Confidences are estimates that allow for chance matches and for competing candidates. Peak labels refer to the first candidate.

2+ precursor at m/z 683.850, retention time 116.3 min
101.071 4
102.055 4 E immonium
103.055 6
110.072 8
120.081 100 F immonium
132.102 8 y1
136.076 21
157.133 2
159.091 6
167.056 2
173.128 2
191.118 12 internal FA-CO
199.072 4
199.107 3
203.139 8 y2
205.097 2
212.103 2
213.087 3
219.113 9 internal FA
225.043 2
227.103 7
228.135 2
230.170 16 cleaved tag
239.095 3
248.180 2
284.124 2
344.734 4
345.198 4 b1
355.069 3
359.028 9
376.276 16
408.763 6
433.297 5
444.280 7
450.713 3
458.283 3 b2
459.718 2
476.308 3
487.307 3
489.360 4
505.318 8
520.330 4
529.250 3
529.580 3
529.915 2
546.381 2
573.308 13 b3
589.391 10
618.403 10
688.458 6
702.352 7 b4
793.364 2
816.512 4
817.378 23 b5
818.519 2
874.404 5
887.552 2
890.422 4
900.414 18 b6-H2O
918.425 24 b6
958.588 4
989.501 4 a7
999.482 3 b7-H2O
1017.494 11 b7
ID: [TMT6plex]-DLDEDTVFAL
Match confidence: 0.99
PTMs: a TMT 6/10/11-plex tag on the N-terminus | Molecular formula: C58[13C]4H96N11[15N]O22 | Backbone bonds with an ion: 9 of 9 | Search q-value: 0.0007 | Measured neutral mass: 1365.685 Da | Specificity: one end was not made by the enzyme

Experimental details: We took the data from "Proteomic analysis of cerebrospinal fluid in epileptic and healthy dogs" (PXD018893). The sample was taken from Canis lupus familiaris. Sample conditions: material: cerebrospinal fluid. Proteins were digested with trypsin. Instrument = Q Exactive Plus.